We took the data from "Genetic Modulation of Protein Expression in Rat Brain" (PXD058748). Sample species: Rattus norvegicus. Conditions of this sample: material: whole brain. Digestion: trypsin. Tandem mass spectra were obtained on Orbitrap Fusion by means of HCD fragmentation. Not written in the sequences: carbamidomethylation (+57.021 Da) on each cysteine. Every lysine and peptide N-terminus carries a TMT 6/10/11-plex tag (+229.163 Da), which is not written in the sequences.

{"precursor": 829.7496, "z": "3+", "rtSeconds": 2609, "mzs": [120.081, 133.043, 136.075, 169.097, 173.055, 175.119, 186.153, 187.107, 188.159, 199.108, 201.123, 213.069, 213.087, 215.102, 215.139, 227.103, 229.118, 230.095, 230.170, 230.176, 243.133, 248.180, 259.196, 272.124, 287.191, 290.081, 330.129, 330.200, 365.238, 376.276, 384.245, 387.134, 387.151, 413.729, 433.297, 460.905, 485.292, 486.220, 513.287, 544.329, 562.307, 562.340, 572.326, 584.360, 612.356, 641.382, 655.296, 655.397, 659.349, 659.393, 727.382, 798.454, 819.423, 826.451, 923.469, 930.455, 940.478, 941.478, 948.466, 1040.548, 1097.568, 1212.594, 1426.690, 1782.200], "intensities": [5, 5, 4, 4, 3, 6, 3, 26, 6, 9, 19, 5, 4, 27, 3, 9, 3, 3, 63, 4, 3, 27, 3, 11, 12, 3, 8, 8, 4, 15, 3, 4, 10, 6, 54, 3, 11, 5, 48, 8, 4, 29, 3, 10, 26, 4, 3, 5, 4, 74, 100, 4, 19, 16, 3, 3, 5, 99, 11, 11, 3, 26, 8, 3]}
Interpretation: GPEVDVDVGDVDIECPEGK
Confidence: confident, 99%
Other possibilities: none
Modifications: only the fixed ones; Chemical formula: C100[13C]8H173N23[15N]2O39S; Calculated mass: 2486.2252 Da; Precursor mass error: +0.7 ppm; Residues whose order the peaks leave open: V11-D12
Fragment ions: {"133.043": "C(cam) immonium", "173.055": "int. GD", "187.107": "int. VD-CO", "199.108": "int. PE-CO", "201.123": "int. EV-CO", "215.102": "int. VD", "215.139": "int. IE-CO", "227.103": "int. PE", "229.118": "int. EV", "230.170": "cleaved tag", "243.133": "int. IE", "259.196": "a1", "272.124": "int. DVG", "287.191": "b1", "290.081": "int. EC", "330.129": "int. DVD", "330.200": "y4 2+", "376.276": "y1", "384.245": "b2", "387.134": "int. ECP", "387.151": "int. DVGD", "433.297": "y2", "485.292": "a3", "513.287": "b3", "544.329": "y3-H2O", "562.340": "y3", "584.360": "a4", "612.356": "b4", "641.382": "y4-H2O", "655.296": "int. PEVDVD", "659.393": "y4", "727.382": "b5", "798.454": "a6", "819.423": "y5", "826.451": "b6", "923.469": "b7-H2O", "930.455": "y6-H2O", "941.478": "b7", "948.466": "y6", "1040.548": "b8", "1097.568": "b9", "1212.594": "b10", "1426.690": "b12"}